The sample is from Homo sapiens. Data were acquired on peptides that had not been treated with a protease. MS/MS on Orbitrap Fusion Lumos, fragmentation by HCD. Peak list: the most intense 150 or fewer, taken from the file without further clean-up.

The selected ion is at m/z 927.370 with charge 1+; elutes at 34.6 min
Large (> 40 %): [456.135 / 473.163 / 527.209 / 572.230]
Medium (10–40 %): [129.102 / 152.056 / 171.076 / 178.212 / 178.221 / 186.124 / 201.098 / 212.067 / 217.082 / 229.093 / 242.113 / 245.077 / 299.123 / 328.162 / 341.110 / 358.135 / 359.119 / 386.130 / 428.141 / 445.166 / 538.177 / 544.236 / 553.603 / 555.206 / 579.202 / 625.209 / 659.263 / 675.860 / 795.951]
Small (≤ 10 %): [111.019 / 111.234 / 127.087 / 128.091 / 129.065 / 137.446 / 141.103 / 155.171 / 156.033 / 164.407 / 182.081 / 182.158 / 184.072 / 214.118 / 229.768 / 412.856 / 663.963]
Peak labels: 182.081 (y1), 217.082 (a2), 245.077 (b2), 328.162 (internal NNV), 358.135 (internal ENN), 359.119 (b3), 445.166 (a4), 456.135 (b4-NH3), 473.163 (b4), 544.236 (a5), 555.206 (b5-NH3), 572.230 (b5), 659.263 (b6)
Rank 1: DENNVSSY
ID confidence: confident
Formula: C37H54N10O18 | Calculated mass: 926.3618 Da | Bond coverage: 6 of 7 | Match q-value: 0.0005 | Source protein: DNA-dependent protein kinase catalytic subunit (PRKDC, P78527) | Position in protein: 3308-3315 | Protein's organism: Homo sapiens | Measured neutral mass: 926.363 Da | Residues whose order the peaks leave open: D1-E2